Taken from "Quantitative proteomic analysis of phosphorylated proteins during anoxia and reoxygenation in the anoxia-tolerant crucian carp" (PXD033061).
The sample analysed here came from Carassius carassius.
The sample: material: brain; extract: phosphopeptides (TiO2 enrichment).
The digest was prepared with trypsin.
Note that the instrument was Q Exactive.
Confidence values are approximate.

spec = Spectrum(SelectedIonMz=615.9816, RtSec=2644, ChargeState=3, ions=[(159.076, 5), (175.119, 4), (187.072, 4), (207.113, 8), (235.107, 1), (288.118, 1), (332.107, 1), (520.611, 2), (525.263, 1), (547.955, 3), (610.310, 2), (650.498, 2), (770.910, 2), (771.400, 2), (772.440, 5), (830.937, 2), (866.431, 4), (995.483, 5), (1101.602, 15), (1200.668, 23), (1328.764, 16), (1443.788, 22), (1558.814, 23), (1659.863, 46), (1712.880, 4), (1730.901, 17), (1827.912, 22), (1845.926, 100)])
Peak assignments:
- y1 +R, 175.12
- y7, 772.44
- y10 +TVE, 1101.60
- y11 +V, 1200.67
- y12 +K, 1328.76
- y13 +D, 1443.79
- y14 +D, 1558.81
- y15 +T, 1659.86
- y16 +A, 1730.90
- b2 +DA, 187.07
- b3 +T, 288.12
- y14-H2O(2+), 770.91
- y14-NH3(2+), 771.40
- y16-H2O, 1712.88
- a2, 159.08
- precursor-NH3(3+), 610.31
- precursor, 1845.93
- int(TDD), 332.11
Proposed sequence: DATDDKVTVEAAEAVRR, probability 0.99
Molecular formula: C75H128N24O30
Error: +0.1 ppm
Matched intensity: 85%
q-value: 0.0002
Protein: Isocitrate dehydrogenase [NADP] (LOC113053230, A0A6P6KNJ2)
Location: 50-66